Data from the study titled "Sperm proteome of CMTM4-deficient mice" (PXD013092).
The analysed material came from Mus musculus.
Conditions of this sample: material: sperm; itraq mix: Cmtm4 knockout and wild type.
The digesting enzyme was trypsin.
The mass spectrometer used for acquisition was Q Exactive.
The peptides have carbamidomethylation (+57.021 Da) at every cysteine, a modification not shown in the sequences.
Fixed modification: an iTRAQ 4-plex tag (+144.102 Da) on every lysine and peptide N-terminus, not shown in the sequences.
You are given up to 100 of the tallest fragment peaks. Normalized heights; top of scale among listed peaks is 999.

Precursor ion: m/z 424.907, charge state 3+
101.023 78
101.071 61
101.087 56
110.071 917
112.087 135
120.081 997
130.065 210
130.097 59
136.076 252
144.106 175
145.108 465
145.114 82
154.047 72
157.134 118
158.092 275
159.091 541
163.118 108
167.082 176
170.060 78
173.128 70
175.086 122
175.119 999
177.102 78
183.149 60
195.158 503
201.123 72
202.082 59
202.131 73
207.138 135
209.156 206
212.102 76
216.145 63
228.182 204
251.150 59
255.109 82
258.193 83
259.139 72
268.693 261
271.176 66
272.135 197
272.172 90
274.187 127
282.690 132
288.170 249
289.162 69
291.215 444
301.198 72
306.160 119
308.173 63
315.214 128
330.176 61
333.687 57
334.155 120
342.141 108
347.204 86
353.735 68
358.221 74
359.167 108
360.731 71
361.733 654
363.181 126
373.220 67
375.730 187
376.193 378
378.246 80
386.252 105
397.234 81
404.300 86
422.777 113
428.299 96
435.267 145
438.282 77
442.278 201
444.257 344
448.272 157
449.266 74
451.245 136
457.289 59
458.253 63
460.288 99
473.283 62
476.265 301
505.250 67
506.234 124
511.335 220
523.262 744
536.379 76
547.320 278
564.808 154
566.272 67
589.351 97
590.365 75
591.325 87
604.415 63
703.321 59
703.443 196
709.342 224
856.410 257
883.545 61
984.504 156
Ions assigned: immonium R-NH3 112.087, immonium F 120.081, cleaved tag 145.108, y1-NH3 158.092, immonium W 159.091, y1 175.119, b1++ 209.156, y2-NH3 272.135, b2++ 282.690, y2 289.162, y3-NH3 359.167, b3++ 375.730, y3 376.193, b4++ 449.266, y4-H2O 505.250, y4-NH3 506.234, y4 523.262, a2 536.379, y5 709.342, y6 856.410
Ranking:
1. KFWFSNR (prob. 99%)
Chemical formula: C56[13C]6H89N15[15N]2O12 | Calculated mass: 1271.7019 Da | Bonds covered: 6 of 6 | Observed mass: 1271.699 Da | Residues whose order the peaks leave open: none